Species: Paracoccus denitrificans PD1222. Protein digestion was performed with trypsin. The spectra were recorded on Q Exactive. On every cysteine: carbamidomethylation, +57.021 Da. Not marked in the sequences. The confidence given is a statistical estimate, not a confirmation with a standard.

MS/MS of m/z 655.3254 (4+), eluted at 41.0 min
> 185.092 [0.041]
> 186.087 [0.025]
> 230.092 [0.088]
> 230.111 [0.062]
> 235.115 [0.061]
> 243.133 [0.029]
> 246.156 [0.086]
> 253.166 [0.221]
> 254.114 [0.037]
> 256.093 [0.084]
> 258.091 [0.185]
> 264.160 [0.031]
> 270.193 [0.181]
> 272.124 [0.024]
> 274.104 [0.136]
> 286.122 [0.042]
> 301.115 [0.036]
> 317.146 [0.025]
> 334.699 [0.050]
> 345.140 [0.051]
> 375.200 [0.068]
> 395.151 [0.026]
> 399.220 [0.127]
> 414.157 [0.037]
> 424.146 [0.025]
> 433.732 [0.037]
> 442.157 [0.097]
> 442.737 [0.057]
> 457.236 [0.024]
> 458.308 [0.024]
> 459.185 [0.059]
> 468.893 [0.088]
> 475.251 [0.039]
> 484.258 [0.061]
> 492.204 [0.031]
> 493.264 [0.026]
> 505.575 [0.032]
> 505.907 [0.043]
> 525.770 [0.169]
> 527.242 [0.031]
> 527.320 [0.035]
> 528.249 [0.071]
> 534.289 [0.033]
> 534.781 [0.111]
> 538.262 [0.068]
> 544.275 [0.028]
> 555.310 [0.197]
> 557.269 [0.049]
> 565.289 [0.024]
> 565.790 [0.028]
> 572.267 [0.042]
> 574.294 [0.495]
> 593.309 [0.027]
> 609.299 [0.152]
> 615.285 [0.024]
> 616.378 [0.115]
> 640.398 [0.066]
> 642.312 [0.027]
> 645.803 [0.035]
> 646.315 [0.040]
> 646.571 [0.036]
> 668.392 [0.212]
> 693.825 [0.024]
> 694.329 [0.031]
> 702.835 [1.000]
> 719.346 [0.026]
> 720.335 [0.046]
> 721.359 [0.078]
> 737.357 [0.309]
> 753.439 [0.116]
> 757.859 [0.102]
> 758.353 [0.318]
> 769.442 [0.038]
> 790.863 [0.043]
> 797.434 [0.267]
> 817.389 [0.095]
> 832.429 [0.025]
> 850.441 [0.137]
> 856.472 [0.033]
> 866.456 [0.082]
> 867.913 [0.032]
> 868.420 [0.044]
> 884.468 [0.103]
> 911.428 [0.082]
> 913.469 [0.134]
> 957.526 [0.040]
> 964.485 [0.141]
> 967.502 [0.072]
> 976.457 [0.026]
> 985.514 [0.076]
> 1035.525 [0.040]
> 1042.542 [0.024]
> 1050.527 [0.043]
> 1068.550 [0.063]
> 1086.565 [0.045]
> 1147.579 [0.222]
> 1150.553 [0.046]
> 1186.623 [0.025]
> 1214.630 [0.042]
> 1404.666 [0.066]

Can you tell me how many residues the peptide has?
23 residues in total.

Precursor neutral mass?
The expression (m/z − 1.00728) × 4 evaluates to 2617.272 Da.

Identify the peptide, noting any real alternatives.
LRPGMLESTTQPCPHCHGTGLIR, 99%

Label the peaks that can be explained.
| m/z | ion |
|---|---|
| 243.133 | LE internal |
| 253.166 | b2-NH3 |
| 258.091 | PC internal |
| 270.193 | b2 |
| 286.122 | PGM internal |
| 334.699 | b6++ |
| 395.151 | CPH internal |
| 399.220 | b7++ |
| 433.732 | b8-H2O++ |
| 442.737 | b8++ |
| 457.236 | y8++ |
| 458.308 | y4 |
| 468.893 | y12+++ |
| 484.258 | b9-H2O++ |
| 492.204 | PCPH internal |
| 493.264 | b9++ |
| 525.770 | y9++ |
| 528.249 | PGMLE internal |
| 534.781 | b10-H2O++ |
| 555.310 | b5 |
| 565.289 | y10-H2O++ |
| 565.790 | y10-H2O++ 13C |
| 574.294 | y10++ |
| 615.285 | PGMLES internal |
| 616.378 | y6 |
| 640.398 | a6 |
| 668.392 | b6 |
| 693.825 | y12-H2O++ |
| 694.329 | y12-NH3++ |
| 702.835 | y12++ |
| 753.439 | y7 |
| 757.859 | y13-H2O++ |
| 758.353 | y13-NH3++ |
| 769.442 | a7 |
| 797.434 | b7 |
| 817.389 | y14++ |
| 856.472 | a8 |
| 866.456 | b8-H2O |
| 867.913 | y15++ |
| 868.420 | y15++ 13C |
| 884.468 | b8 |
| 911.428 | y16++ |
| 913.469 | y8 |
| 967.502 | b9-H2O |
| 985.514 | b9 |
| 1050.527 | y9 |
| 1068.550 | b10-H2O |
| 1086.565 | b10 |
| 1147.579 | y10 |
| 1186.623 | a11 |
| 1214.630 | b11 |
| 1404.666 | y12 |

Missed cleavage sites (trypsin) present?
Missed cleavages: none.

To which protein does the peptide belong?
Ribonuclease E (rne, A1B6A5), residues 512 to 534.